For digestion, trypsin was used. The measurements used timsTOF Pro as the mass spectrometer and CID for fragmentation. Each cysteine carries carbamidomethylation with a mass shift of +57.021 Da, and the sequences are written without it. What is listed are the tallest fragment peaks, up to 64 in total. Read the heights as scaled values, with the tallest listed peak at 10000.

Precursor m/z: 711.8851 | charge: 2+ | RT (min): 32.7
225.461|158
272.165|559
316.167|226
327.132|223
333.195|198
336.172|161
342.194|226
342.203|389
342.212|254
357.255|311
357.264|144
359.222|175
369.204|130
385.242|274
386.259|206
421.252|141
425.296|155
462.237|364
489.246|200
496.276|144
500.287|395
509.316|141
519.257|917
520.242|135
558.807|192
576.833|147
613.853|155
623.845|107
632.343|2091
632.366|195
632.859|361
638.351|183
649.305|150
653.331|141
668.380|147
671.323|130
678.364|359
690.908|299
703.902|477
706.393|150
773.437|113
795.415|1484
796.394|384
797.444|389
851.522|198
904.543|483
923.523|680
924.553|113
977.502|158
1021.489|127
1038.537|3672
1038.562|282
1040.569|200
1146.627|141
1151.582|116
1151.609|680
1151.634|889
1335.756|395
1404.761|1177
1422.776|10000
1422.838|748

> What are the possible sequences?
SAIIDKYIGESAR
Reliability: very strong, 99%
Alternatives: none

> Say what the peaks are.
b3 272.165
y3-NH3 316.167
y3 333.195
a4 357.255
b4 385.242
y4 462.237
b5 500.287
y5 519.257
y11-H2O²⁺ 623.845
y6 632.343
y11²⁺ 632.859
y12²⁺ 668.380
b7-H2O 773.437
y7 795.415
b8 904.543
y8 923.523
y9-NH3 1021.489
y9 1038.537
y10 1151.609
y12 1335.756
precursor 1422.776

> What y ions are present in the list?
y3, y4, y5, y6, y7, y8, y9, y10, y11 and y12.

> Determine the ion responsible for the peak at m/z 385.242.
m/z 385.242 = b4; the first 4 residues (SAII), charge 1+.

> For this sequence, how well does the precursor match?
The computed m/z is 711.8830; the error is therefore +3.0 ppm.